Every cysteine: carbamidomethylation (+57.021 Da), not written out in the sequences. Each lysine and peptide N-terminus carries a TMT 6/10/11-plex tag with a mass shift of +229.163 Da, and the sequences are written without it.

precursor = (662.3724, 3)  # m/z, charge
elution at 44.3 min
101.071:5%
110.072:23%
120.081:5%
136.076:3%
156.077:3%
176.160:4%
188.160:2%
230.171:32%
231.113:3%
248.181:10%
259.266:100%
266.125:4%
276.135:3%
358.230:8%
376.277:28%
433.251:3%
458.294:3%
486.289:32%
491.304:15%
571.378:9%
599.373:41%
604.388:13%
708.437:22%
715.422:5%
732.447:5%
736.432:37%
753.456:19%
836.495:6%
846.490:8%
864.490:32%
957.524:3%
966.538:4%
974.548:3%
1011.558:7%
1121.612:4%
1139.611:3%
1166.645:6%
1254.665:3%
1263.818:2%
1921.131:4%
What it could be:
1. QQLHQFQNQLDK [very high]
Mods: only the fixed ones
Molecular formula: C82[13C]8H143N23[15N]2O25
Precursor mass error: +2.9 ppm
Cleavages seen: 11 of 11
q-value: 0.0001
Protein match: Uncharacterized protein YizC (yizC, C0H3Y5)
Position in protein: 52-63
Taxon: Bacillus subtilis
Precursor neutral mass: 1984.095 Da
Ion assignments: 101.071 immonium Q, 110.072 immonium H, 120.081 immonium F, 230.171 tag ion, 266.125 internal HQ, 276.135 internal QF, 358.230 b1, 376.277 y1, 458.294 a2, 486.289 b2, 491.304 y2, 571.378 a3, 599.373 b3, 604.388 y3, 708.437 a4, 715.422 y4-NH3, 732.447 y4, 736.432 b4, 836.495 a5, 846.490 y5, 864.490 b5, 957.524 y6-NH3, 974.548 y6, 1011.558 b6, 1121.612 y7, 1139.611 b7

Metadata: The sample analysed here came from Bacillus subtilis PY79. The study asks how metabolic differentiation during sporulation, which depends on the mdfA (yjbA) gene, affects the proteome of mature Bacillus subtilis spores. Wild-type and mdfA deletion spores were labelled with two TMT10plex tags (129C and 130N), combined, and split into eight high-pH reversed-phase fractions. Sample conditions: strain: PY79; material: mature spores; extract: high pH reversed-phase peptide fraction; fraction: 5. The digest was prepared with trypsin. Acquired on Orbitrap Fusion.